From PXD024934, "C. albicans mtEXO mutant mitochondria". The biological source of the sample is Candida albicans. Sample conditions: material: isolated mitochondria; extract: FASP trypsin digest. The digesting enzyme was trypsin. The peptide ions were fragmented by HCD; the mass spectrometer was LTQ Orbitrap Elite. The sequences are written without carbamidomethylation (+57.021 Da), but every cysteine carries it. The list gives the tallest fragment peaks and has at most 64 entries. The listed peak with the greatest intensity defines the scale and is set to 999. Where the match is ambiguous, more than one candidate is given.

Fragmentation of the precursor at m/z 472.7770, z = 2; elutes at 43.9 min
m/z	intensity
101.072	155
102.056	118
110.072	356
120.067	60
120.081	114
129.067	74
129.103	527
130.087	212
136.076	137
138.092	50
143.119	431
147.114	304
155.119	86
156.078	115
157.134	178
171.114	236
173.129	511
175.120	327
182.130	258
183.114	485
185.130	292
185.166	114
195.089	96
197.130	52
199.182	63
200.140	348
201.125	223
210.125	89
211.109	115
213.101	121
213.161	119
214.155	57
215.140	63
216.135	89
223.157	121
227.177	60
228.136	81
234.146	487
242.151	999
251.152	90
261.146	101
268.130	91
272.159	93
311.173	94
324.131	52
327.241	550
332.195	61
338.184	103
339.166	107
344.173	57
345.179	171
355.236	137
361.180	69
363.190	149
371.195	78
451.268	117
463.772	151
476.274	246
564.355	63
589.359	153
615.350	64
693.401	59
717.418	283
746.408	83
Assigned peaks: y1 +K at 147.114 | y2 +S at 234.146 | y3 +E at 363.190 | y4 +L at 476.274 | y5 +I at 589.359 | y7 +GA at 717.418 | b2 +QV at 228.136 | y1-H2O at 129.103 | y1-NH3 at 130.087 | y2-H2O at 216.135 | y3-H2O at 345.179 | b2-H2O at 210.125 | b2-NH3 at 211.109 | b3-NH3 at 268.130 | b4-H2O at 338.184 | b4-NH3 at 339.166 | b5-H2O at 451.268 | b6-H2O at 564.355 | b7-H2O at 693.401 | a1 at 101.072 | a2 at 200.140 | prec-H2O²⁺ at 463.772 | int(GAI) at 242.151 | int(GAIL) at 355.236 | imm. E at 102.056
Candidate: QVGAILESK (99%)
Precursor mass error: +5.9 ppm
Matched intensity: 46%
Cleavages seen: 6 of 8
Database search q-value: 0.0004
Source protein: Translation initiation factor RLI1 (RLI1, Q5AI20)
Taxon: Candida albicans
Precursor neutral mass: 943.539 Da
Residues the ladder does not order: Q1-V2, G3-A4